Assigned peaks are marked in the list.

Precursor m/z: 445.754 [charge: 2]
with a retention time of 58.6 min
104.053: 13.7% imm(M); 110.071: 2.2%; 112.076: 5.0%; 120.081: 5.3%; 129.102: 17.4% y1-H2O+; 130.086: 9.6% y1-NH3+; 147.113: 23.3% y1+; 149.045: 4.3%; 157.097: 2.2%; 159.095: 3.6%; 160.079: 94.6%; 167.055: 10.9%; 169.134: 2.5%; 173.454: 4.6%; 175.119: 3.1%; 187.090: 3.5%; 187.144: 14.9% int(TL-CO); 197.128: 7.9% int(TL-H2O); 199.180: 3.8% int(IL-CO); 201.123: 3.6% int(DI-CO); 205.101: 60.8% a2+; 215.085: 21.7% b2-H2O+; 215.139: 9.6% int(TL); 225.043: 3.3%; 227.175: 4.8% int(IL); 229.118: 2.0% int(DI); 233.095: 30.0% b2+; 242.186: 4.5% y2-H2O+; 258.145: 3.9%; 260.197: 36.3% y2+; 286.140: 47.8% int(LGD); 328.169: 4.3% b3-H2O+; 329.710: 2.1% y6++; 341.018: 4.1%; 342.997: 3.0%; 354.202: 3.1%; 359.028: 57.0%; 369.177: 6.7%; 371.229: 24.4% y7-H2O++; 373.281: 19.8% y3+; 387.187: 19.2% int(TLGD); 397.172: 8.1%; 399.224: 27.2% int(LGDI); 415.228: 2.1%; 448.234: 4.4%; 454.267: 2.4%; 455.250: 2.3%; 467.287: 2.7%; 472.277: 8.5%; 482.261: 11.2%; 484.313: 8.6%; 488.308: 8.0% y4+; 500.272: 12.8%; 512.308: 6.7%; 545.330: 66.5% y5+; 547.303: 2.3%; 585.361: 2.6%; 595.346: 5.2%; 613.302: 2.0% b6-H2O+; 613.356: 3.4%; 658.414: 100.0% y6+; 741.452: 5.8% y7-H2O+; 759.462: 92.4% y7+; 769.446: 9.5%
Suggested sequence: MTLGDILK (confidence 0.99)
Modified residues: none
Intensity explained: 68%
Observed mass: 889.493 Da

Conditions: Organisms in this study: Sulfurospirillum multivorans and Sulfurospirillum cavolei NBRC 109482. Sample conditions: material: cells; extract: crude extract, short SDS gel cleanup. Digested with trypsin. Peptides were fragmented with HCD and the spectra were recorded on Orbitrap Fusion.